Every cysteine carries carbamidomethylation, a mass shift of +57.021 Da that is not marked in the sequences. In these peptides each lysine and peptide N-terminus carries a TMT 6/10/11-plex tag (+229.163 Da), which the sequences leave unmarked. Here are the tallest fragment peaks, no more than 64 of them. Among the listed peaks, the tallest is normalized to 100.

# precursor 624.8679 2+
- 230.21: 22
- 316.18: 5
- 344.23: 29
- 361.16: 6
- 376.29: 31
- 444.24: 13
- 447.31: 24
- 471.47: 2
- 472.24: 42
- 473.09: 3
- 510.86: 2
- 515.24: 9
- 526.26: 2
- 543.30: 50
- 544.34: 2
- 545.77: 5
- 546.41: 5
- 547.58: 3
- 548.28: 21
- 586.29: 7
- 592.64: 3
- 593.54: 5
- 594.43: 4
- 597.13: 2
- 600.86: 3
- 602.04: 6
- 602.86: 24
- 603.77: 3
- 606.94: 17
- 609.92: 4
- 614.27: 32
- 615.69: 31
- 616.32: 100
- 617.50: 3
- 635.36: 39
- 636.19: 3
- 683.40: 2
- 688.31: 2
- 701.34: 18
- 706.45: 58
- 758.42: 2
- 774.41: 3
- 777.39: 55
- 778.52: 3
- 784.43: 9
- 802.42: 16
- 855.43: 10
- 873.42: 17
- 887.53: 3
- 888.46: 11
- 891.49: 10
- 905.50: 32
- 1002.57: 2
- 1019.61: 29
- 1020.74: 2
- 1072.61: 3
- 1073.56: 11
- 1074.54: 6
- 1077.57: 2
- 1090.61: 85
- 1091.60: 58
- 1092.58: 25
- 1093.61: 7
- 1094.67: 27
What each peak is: 376.29 y1+ | 447.31 y2+ | 548.28 y3+ | 635.36 y4+ | 706.45 y5+ | 777.39 y6+ | 905.50 y7+ | 344.23 b1+ | 472.24 b2+ | 543.30 b3+ | 614.27 b4+ | 701.34 b5+ | 802.42 b6+ | 873.42 b7+ | 688.31 y5-H2O+ | 887.53 y7-H2O+ | 888.46 y7-NH3+ | 526.26 b3-NH3+ | 683.40 b5-H2O+ | 784.43 b6-H2O+ | 855.43 b7-H2O+ | 316.18 a1+ | 444.24 a2+ | 515.24 a3+ | 586.29 a4+ | 774.41 a6+ | 616.32 parent-H2O++ | 473.09 b2+ iso1 | 544.34 b3+ iso1 | 636.19 y4+ iso1 | 778.52 y6+ iso1
Proposed peptides:
1. NQAASTAK (prob. 99%)
Monoisotopic mass: 1247.7239 Da
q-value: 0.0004
Protein: Mitochondrial potassium channel (Ccdc51, Q5PPN7)
Residues: 73-80
Protein's organism: Rattus norvegicus
Residues the ladder does not order: none

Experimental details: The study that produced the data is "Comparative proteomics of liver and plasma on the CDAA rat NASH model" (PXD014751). Source species: Rattus norvegicus. Sample details: strain: Han Wistar (RjHan:WI); time: 12 weeks on diet; diet: CDAA and CSAA animals mixed in one TMT plex. enzyme=trypsin. Data were collected with CID fragmentation on Orbitrap Fusion Lumos. Expect fragment mass errors of up to 0.5 m/z.